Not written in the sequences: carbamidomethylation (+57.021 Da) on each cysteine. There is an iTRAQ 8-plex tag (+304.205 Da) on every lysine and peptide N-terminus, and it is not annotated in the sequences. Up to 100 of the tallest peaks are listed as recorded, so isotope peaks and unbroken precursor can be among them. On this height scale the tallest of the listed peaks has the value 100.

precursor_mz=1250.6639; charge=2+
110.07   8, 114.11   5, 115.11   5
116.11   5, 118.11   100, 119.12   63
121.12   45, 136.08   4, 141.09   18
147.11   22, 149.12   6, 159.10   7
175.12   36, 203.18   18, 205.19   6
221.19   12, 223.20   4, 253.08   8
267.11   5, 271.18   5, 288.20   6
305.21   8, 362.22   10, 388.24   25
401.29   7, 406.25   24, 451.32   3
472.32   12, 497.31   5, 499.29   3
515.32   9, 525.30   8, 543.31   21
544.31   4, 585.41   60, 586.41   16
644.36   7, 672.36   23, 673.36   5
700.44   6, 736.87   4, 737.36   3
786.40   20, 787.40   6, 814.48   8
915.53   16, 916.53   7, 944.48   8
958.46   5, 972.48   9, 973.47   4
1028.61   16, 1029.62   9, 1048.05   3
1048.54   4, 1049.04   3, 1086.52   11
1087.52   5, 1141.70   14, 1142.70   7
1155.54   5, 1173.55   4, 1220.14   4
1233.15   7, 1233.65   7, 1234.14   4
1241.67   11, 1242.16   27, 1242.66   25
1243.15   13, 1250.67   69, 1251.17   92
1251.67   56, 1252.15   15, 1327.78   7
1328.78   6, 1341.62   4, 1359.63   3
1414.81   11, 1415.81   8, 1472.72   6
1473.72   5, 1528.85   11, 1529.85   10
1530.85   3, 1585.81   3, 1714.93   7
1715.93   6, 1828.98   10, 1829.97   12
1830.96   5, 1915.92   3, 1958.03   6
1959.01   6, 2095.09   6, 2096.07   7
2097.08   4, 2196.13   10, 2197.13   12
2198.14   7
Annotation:
175.12: y1
288.20: y2
401.29: y3
472.32: y4
585.41: y5
700.44: y6
814.48: y7
915.53: y8
1028.61: y9
1141.70: y10
1327.78: y11
1414.81: y12
1528.85: y13
1714.93: y14
1828.98: y15
1958.03: y16
2095.09: y17
1048.05: y17^2
406.25: b1
543.31: b2
672.36: b3
786.40: b4
972.48: b5
1086.52: b6
1173.55: b7
1359.63: b8
1472.72: b9
736.87: b9^2
1585.81: b10
1915.92: b13
958.46: b13^2
271.18: y2-NH3
525.30: b2-H2O
1155.54: b7-H2O
1341.62: b8-H2O
2196.13: b16-NH3
515.32: a2
644.36: a3
944.48: a5
1241.67: prec-H2O^2
1242.16: prec-NH3^2
1250.67: prec^2
267.11: internal HE
110.07: H immonium
114.11: tag reporter
115.11: tag reporter
116.11: tag reporter
118.11: tag reporter
119.12: tag reporter
121.12: tag reporter
544.31: b2 iso1
586.41: y5 iso1
673.36: b3 iso1
737.36: b9^2 iso1
787.40: b4 iso1
916.53: y8 iso1
973.47: b5 iso1
1029.62: y9 iso1
1048.54: y17^2 iso1
1049.04: y17^2 iso2
1087.52: b6 iso1
1142.70: y10 iso1
1242.66: prec-NH3^2 iso1
1251.17: prec^2 iso1
1251.67: prec^2 iso2
1328.78: y11 iso1
1415.81: y12 iso1
1473.72: b9 iso1
1529.85: y13 iso1
1530.85: y13 iso2
1715.93: y14 iso1
1829.97: y15 iso1
2197.13: b16-NH3 iso1
2198.14: b16-NH3 iso2
Candidate: THENWNSWLLTNDIALIR 0.99
Precursor error: -1.8 ppm; Bonds covered: 17 of 17; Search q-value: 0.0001

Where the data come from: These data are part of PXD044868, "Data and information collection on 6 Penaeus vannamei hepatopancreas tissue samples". The analysed material came from Penaeus vannamei. Recorded for this sample: material: hepatopancreas; treatment: white spot syndrome virus infection; time: 12 h post infection. Cleavage enzyme: trypsin. The measurements were made on Q Exactive HF.